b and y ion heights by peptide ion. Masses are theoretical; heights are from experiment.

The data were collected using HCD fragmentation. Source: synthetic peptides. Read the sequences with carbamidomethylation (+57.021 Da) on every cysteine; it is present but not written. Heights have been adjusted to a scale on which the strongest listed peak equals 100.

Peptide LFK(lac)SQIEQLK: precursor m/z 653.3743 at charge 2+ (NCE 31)
147.113 / 100% (y1), 260.197 / 14% (y2), 261.160 / 35% (b2), 388.255 / 3% (y3),
395.229 / 1% (b6(2+)), 423.240 / 2% (y7(2+)), 461.276 / 44% (b3), 517.298 / 42% (y4),
523.298 / 5% (y8(2+)), 548.308 / 3% (b4), 596.832 / 7% (y9(2+)), 630.382 / 15% (y5),
758.441 / 12% (y6), 789.451 / 5% (b6), 845.473 / 51% (y7), 1045.589 / 33% (y8),
1192.657 / 5% (y9)

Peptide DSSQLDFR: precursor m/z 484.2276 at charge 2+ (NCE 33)
175.119 / 22% (y1), 203.066 / 17% (b2), 290.098 / 1% (b3), 322.187 / 100% (y2),
339.682 / 1% (y5(2+)), 383.198 / 1% (y6(2+)), 418.157 / 1% (b4), 437.214 / 27% (y3),
550.298 / 40% (y4), 678.357 / 21% (y5), 765.389 / 36% (y6), 852.421 / 3% (y7)

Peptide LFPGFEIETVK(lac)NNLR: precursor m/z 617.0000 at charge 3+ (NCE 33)
175.119 / 45% (y1), 261.160 / 37% (b2), 288.203 / 13% (y2), 358.706 / 14% (y5(2+)),
402.246 / 15% (y3), 516.289 / 76% (y4), 691.345 / 11% (b6), 716.405 / 100% (y5),
794.920 / 7% (y13(2+)), 804.429 / 6% (b7), 815.473 / 37% (y6), 916.521 / 47% (y7),
1045.564 / 39% (y8), 1158.648 / 11% (y9), 1287.690 / 6% (y10)